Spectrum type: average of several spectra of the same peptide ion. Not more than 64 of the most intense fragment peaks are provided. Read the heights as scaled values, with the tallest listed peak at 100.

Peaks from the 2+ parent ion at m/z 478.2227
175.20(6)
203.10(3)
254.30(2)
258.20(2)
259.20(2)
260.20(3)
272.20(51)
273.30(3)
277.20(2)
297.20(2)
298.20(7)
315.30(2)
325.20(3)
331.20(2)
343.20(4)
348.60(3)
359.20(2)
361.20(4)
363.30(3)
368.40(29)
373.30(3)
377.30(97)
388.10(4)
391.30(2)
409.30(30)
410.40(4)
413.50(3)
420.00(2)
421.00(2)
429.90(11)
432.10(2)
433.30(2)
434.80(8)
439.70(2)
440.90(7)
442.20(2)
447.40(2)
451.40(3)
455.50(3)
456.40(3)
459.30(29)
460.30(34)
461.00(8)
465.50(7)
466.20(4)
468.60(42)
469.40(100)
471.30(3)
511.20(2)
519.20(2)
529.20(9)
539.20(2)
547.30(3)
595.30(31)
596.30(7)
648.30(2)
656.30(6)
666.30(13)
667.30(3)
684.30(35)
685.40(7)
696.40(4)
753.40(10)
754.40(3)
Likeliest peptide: SDGTWHPR [confident]
Mods: none
Molecular formula: C41H58N14O13
Explained intensity: 67%
From protein: C4b-binding protein alpha chain (C4bpa, Q63514)
Assigned peaks:
272.20	y2
409.30	y3
595.30	y4
696.40	y5
753.40	y6
377.30	y6^2
434.80	y7^2
203.10	b2
260.20	b3
361.20	b4
547.30	b5
684.30	b6
368.40	y6-18^2
529.20	b5-18
666.30	b6-18
519.20	a5
656.30	a6
469.40	parent-18^2
410.40	y3+i
596.30	y4+i
667.30	b6-18+i
685.40	b6+i
754.40	y6+i

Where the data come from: Sample origin: Rattus norvegicus. The method of fragmentation was CID. Fragment tolerance: 0.5 m/z.